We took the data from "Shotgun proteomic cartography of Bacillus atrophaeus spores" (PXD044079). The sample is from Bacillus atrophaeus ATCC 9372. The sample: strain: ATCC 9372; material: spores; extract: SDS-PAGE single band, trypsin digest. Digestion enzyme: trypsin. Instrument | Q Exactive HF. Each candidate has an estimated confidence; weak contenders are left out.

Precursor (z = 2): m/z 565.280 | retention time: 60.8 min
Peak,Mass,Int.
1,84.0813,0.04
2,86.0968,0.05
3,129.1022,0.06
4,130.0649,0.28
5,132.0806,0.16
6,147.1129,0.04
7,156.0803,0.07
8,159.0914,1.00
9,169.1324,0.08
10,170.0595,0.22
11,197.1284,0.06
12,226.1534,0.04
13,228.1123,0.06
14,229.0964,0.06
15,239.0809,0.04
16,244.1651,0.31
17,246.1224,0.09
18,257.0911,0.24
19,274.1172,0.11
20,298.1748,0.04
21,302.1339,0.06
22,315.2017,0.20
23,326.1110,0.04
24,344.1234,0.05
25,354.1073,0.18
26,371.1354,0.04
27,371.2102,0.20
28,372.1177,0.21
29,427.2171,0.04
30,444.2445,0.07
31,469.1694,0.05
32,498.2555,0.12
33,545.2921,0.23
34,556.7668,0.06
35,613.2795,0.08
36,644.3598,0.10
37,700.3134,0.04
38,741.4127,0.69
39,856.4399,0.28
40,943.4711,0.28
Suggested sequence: WSDPVTEAPK (99%)
Monoisotopic mass: 1128.5451 Da; Explained intensity: 70%; Backbone bonds with an ion: 9 of 9; From protein: Spore copper-dependent laccase (Outer coat) (BATR1942_00660, A0ABN3Z8T9); Residues: 393-402; Order not shown by the fragments: none
Peak annotations:
- 159.0914: imm. W
- 741.4127: y7
- 244.1651: y2
- 856.4399: y8
- 943.4711: y9
- 545.2921: y5
- 315.2017: y3
- 371.2102: y7++
- 498.2555: int. PVTEA
- 274.1172: b2
- 644.3598: y6
- 246.1224: a2
- 169.1324: int. PV-CO
- 444.2445: y4
- 556.7668: precursor-NH3++
- 197.1284: int. PV
- 129.1022: y1-H2O
- 302.1339: int. TEA
- 84.0813: imm. K-NH3
- 427.2171: y4-NH3
- 371.1354: b3-H2O
- 226.1534: y2-H2O
- 298.1748: y3-NH3
- 147.1129: y1